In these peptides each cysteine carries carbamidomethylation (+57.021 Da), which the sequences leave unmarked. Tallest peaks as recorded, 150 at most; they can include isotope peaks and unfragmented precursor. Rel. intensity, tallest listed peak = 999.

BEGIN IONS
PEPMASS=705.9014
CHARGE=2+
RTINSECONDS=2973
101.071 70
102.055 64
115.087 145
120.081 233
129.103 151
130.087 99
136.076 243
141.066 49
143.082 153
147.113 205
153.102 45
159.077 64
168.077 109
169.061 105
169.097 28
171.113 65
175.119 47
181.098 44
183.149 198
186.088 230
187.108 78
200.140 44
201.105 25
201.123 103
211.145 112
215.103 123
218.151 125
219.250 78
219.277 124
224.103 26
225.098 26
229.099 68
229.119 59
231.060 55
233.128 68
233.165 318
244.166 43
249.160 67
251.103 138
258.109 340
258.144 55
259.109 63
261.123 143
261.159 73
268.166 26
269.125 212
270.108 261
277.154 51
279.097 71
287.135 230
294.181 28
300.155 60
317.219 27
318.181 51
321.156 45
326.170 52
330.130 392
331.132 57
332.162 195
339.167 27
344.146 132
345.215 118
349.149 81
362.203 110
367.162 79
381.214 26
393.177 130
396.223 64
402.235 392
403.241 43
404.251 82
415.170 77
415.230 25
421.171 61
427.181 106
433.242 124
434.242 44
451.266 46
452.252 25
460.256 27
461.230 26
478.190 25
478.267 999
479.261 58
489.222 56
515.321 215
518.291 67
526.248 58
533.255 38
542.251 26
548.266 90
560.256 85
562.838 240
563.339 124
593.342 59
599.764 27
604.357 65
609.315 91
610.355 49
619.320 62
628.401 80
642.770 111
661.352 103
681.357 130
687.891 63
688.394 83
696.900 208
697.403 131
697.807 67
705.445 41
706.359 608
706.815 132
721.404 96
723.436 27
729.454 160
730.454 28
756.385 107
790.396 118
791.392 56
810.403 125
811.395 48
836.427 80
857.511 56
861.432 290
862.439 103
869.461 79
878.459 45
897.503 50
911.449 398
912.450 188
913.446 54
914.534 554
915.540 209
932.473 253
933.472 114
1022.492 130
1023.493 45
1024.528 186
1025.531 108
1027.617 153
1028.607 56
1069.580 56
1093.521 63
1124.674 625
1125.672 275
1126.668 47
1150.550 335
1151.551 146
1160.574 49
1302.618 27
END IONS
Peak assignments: y1 at 147.113 | y3 at 345.215 | y4 at 402.235 | y5 at 515.321 | y6 at 628.401 | y7 at 729.454 | y8 at 857.511 | y9 at 914.534 | y10 at 1027.617 | y11 at 1124.674 | y11^2+ at 562.838 | b2 at 186.088 | b3 at 287.135 | y1-H2O at 129.103 | y1-NH3 at 130.087 | y9-NH3 at 897.503 | y12-H2O^2+ at 604.357 | b2-H2O at 168.077 | b2-NH3 at 169.061 | b3-H2O at 269.125 | b3-NH3 at 270.108 | b4-NH3 at 367.162 | b5-H2O at 479.261 | a1 at 101.071 | p-H2O^2+ at 696.900 | internal PLG at 268.166 | internal PLGQ at 396.223 | internal PLGQTI at 610.355 | y4 13C at 403.241 | y11^2+ 13C at 563.339 | p-H2O^2+ 13C at 697.403 | y7 13C at 730.454 | y9 13C at 915.540 | y11 13C at 1125.672 | y11 13C2 at 1126.668
Peptide call: QGTPLGQTILGPTK - confident, 99%
Modifications: none
Mass error: +0.3 ppm
Protein: Mitochondrial-processing peptidase subunit beta (UQCR-C1, Q9VFF0)
Residues: 186-199
Protein's organism: Drosophila melanogaster
Measured neutral mass: 1409.788 Da
Order not shown by the fragments: Q1-G2, P12-T13

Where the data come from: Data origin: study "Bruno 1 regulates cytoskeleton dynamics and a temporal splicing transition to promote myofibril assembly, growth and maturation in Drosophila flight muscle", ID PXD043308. The material is from Drosophila melanogaster. Recorded for this sample: material: flight muscle. Protease: trypsin. MS2 spectra: HCD, acquired on Q Exactive HF.